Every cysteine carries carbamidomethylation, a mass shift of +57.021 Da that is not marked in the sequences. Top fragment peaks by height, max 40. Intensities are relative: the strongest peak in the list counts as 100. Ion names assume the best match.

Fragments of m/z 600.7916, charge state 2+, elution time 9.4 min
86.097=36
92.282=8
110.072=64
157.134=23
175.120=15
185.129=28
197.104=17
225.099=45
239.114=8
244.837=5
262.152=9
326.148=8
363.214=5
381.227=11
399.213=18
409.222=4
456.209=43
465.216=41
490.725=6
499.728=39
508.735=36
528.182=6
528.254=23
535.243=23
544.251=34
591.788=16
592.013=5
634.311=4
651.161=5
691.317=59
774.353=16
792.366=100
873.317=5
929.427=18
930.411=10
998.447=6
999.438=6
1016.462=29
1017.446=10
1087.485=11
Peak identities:
| m/z | ion |
|---|---|
| 792.37 | y6 |
| 110.07 | immonium H |
| 691.32 | y5 |
| 225.10 | SH internal |
| 456.21 | y7-H2O++ |
| 465.22 | y7++ |
| 499.73 | y8-H2O++ |
| 508.74 | y8++ |
| 86.10 | immonium L/I |
| 544.25 | y9++ |
| 1016.46 | y8 |
| 185.13 | b2 |
| 535.24 | y9-H2O++ |
| 528.25 | y4 |
| 157.13 | a2 |
| 399.21 | y3 |
| 929.43 | y7 |
| 197.10 | SH-CO internal |
| 774.35 | y6-H2O |
| 591.79 | precursor-H2O++ |
| 175.12 | y1 |
| 1087.49 | y9 |
| 381.23 | a4 |
| 262.15 | y2 |
| 239.11 | HT internal |
| 326.15 | SHT internal |
| 998.45 | y8-H2O |
| 999.44 | y8-NH3 |
| 409.22 | b4 |
Interpretation: IASHTYEHSR
Match probability: 0.99
Runners-up: none in contention
Modified residues: none
Mass error: +0.3 ppm
Intensity explained: 92%
Bonds covered: 9 of 9
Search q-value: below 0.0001
Source protein: Arginase (FUG_LOCUS562260, A0A2H3H1L9)
Species: Gibberella zeae
Observed mass: 1199.569 Da

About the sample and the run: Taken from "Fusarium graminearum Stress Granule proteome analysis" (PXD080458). The sample originates from Fusarium graminearum. Proteins were subjected to digestion with trypsin. Mass spectrometer used: Q Exactive.